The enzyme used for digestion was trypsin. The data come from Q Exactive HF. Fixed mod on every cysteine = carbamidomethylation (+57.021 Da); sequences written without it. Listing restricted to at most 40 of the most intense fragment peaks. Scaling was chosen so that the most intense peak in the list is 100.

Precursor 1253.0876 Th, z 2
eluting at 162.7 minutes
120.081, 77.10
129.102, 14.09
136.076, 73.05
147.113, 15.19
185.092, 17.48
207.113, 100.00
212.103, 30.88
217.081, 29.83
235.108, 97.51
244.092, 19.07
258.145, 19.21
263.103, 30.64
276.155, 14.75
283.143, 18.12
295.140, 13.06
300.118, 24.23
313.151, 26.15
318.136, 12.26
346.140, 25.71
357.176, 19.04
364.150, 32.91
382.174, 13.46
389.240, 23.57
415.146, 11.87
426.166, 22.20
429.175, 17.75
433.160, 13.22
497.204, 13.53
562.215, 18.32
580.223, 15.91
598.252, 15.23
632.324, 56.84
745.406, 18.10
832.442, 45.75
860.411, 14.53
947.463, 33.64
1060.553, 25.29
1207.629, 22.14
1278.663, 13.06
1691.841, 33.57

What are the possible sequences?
{"AYFDTTDPNTTAFLDSINELEK": "secure, 99%"}

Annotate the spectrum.
imm(F) = 120.081, y1-H2O = 129.102, imm(Y) = 136.076, y1 = 147.113, a2 = 207.113, internal PN = 212.103, internal DT = 217.081, b2 = 235.108, internal NE = 244.092, y2-H2O = 258.145, internal FD = 263.103, y2 = 276.155, internal PNT-H2O = 295.140, internal PNT = 313.151, internal FDT-H2O = 346.140, internal INE = 357.176, internal FDT = 364.150, b3 = 382.174, y3 = 389.240, internal YFD = 426.166, internal DTTD = 433.160, b4 = 497.204, b5 = 598.252, y5 = 632.324, y6 = 745.406, y7 = 832.442, y8 = 947.463, y9 = 1060.553, y10 = 1207.629, y11 = 1278.663, y15 = 1691.841

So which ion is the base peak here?
The ion a2 accounts for m/z 207.113: the first 2 residues (AY), charge 1+, minus CO.

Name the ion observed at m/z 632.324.
You are looking at y5 at m/z 632.324, which corresponds to the last 5 residues (NELEK), charge 1+.

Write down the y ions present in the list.
y1, y2, y3, y5, y6, y7, y8, y9, y10, y11 and y15.

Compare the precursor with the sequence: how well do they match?
Calculation gives m/z 1253.0870, hence an error of +0.5 ppm.